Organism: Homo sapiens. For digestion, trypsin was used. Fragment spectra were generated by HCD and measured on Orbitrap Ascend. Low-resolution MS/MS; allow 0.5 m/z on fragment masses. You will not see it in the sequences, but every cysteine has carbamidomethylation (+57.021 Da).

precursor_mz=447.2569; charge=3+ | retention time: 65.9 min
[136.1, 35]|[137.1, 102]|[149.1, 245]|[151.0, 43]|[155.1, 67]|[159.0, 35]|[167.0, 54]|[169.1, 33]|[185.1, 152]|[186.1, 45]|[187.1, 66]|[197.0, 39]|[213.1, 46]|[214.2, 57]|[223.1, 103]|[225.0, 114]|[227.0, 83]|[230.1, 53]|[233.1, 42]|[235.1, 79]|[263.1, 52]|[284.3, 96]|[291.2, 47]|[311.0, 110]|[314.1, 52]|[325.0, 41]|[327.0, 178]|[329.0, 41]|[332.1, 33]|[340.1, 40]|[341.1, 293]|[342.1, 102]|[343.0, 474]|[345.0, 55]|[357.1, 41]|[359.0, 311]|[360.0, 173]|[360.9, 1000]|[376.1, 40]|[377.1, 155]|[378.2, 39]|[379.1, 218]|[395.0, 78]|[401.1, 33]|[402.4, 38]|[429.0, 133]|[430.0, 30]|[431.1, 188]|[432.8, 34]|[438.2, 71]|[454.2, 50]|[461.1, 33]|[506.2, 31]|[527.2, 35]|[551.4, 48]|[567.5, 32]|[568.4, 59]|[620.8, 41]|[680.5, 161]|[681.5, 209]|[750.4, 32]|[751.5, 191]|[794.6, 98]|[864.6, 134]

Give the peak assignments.
137.1 → y_1-H2O
155.1 → y_1
214.2 → b_2
291.2 → y_2
329.0 → b_3
341.1 → y_5(2+)
432.8 → y_7(2+)
438.2 → y_3
551.4 → y_4
680.5 → y_5
751.5 → y_6
864.6 → y_7

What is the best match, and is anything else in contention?
VNDFLAEIFK[+8.0142]K[+8.0142] - 0.99